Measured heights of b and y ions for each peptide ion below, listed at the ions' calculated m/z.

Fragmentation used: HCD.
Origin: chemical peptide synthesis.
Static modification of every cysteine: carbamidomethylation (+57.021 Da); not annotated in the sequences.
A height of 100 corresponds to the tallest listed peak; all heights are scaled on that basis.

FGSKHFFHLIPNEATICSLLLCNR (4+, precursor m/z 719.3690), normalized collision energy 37
175.119 | 21% (y1)
205.097 | 4% (b2)
281.642 | 2% (y4 2+)
289.162 | 14% (y2)
292.129 | 1% (b3)
338.184 | 1% (y5 2+)
420.224 | 3% (b4)
449.193 | 61% (y3)
494.743 | 13% (b8 2+)
518.257 | 1% (y8 2+)
518.933 | 2% (b13 3+)
551.285 | 32% (b9 2+)
557.283 | 2% (b5)
562.277 | 100% (y4)
576.295 | 7% (b15 3+)
607.827 | 44% (b10 2+)
656.353 | 2% (b11 2+)
675.352 | 88% (y17 3+)
675.361 | 88% (y5)
704.352 | 9% (b6)
713.375 | 18% (b12 2+)
773.398 | 2% (y19 3+)
777.896 | 29% (b13 2+)
788.445 | 27% (y6)
813.415 | 28% (b14 2+)
851.420 | 6% (b7)
863.939 | 19% (b15 2+)
875.477 | 45% (y7)
920.481 | 4% (b16 2+)
988.479 | 7% (b8)
1035.507 | 54% (y8)
1101.563 | 17% (b9)
1148.591 | 6% (y9)
1214.647 | 55% (b10)
1249.639 | 4% (y10)

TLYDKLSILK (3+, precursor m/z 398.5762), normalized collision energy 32
147.113 | 22% (y1)
187.144 | 100% (y3 2+)
215.139 | 8% (b2)
230.660 | 1% (y4 2+)
260.197 | 14% (y2)
351.250 | 4% (y6 2+)
373.281 | 3% (y3)
408.763 | 4% (y7 2+)
411.224 | 1% (b7 2+)
460.313 | 12% (y4)
490.295 | 11% (y8 2+)
493.229 | 1% (b4)
524.308 | 1% (b9 2+)
546.837 | 1% (y9 2+)
573.397 | 14% (y5)
701.492 | 10% (y6)
816.519 | 13% (y7)
979.582 | 2% (y8)

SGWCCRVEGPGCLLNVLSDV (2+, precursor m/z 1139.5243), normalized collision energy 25
320.145 | 3% (y3)
433.229 | 9% (y4)
532.298 | 7% (y5)
646.341 | 15% (y6)
760.316 | 3% (b13 2+)
807.302 | 6% (b6)
816.858 | 11% (b14 2+)
873.879 | 34% (b15 2+)
906.371 | 17% (b7)
923.413 | 100% (b16 2+)
979.955 | 50% (b17 2+)
1023.471 | 18% (b18 2+)
1035.413 | 42% (b8)
1080.985 | 20% (b19 2+)
1092.435 | 20% (b9)
1186.614 | 10% (y11)
1243.635 | 15% (y12)
1372.678 | 3% (y13)
1406.540 | 3% (b12)
1519.624 | 3% (b13)
1632.708 | 11% (b14)

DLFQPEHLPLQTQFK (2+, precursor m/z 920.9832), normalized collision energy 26
147.113 | 7% (y1)
229.118 | 27% (b2)
294.181 | 18% (y2)
376.187 | 35% (b3)
422.240 | 7% (y3)
504.245 | 19% (b4)
523.287 | 18% (y4)
556.317 | 7% (y9 2+)
601.298 | 2% (b5)
620.838 | 2% (y10 2+)
651.346 | 10% (y5)
659.843 | 5% (b11 2+)
669.364 | 83% (y11 2+)
733.394 | 16% (y12 2+)
764.430 | 2% (y6)
774.396 | 2% (b13 2+)
806.928 | 28% (y13 2+)
847.930 | 5% (b14 2+)
861.483 | 95% (y7)
863.470 | 27% (y14 2+)
867.400 | 22% (b7)
974.567 | 29% (y8)
980.484 | 53% (b8)
1111.626 | 18% (y9)
1190.620 | 9% (b10)
1240.668 | 7% (y10)
1318.679 | 12% (b11)
1337.721 | 100% (y11)
1419.727 | 4% (b12)
1465.780 | 2% (y12)
1547.785 | 6% (b13)

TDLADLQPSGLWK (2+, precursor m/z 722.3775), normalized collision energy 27
147.113 | 14% (y1)
217.082 | 26% (b2)
330.166 | 35% (b3)
333.192 | 10% (y2)
401.203 | 14% (b4)
503.298 | 5% (y4)
516.230 | 18% (b5)
590.330 | 5% (y5)
614.340 | 8% (y11 2+)
629.314 | 19% (b6)
687.382 | 100% (y6)
757.373 | 12% (b7)
815.441 | 32% (y7)
928.525 | 22% (y8)
1043.552 | 33% (y9)
1114.589 | 29% (y10)
1227.673 | 5% (y11)

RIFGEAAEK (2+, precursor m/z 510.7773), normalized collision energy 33
147.113 | 76% (y1)
270.192 | 4% (b2)
276.155 | 25% (y2)
302.166 | 4% (b5 2+)
337.685 | 5% (b6 2+)
347.193 | 16% (y3)
373.203 | 1% (b7 2+)
417.261 | 6% (b3)
418.230 | 15% (y4)
474.282 | 7% (b4)
547.272 | 1% (y5)
603.325 | 78% (b5)
674.362 | 86% (b6)
745.399 | 100% (b7)
751.362 | 6% (y7)
864.446 | 4% (y8)
874.442 | 79% (b8)